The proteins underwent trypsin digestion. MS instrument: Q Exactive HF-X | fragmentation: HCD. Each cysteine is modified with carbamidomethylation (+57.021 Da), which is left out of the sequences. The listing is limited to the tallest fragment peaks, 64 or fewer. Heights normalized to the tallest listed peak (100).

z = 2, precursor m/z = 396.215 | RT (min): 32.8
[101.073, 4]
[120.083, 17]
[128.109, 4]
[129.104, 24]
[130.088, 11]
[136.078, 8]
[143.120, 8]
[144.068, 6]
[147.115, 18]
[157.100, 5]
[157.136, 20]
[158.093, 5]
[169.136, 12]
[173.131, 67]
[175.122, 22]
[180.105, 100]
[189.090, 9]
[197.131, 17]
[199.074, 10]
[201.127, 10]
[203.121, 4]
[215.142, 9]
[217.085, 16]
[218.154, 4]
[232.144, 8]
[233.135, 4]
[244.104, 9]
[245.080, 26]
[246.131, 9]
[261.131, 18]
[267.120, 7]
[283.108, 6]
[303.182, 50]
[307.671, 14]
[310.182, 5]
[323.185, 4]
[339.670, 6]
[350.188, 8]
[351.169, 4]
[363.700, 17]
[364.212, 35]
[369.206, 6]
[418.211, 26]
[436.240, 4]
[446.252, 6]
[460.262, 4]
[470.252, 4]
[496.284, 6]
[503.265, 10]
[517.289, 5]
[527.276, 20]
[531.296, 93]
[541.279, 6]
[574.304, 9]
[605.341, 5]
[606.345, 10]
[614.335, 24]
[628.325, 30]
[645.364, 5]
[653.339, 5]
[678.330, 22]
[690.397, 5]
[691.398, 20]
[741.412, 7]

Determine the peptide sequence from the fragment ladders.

The precursor appears at m/z 396.215 with charge 2+; its neutral mass is 790.415 Da.

y series from the C-terminal end, starting value H2O + H+ (19.018):
y1 175.122: +156.104 = R
y? 303.182: +128.060 = a mass that would fit Q, or A + G
y? 418.211: +115.029 = D
y? 531.296: +113.085 = L/I
y? 678.330: +147.034 = M(+15.99)
Beyond the last y ion, up to the whole peptide (MH+): 113.09 = L/I

Combined: LM(ox)LD[gap 128.060]R. These steps give only the mass of each gap. Read L as L or I.

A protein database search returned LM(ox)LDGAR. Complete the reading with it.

GA accounts for the 128.060 gap (calc. 128.059).
Total: 790.401 Da calculated, 790.415 Da from the precursor.

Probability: 0.99
Ion assignments:
175.122  y1
303.182  y3
418.211  y4
531.296  y5
678.330  y6
339.670  y6 2+
261.131  b2
158.093  y1-NH3
614.335  y6-CH4SO
307.671  y6-CH4SO 2+
197.131  b2-CH4SO
233.135  a2
364.212  precursor-CH4SO 2+
Further peaks fit a co-eluting peptide: SLDEITGTGHR [z=3] - b2 201.127, y3 369.206, y4 470.252, y5 527.276, y6 628.325, y7 741.412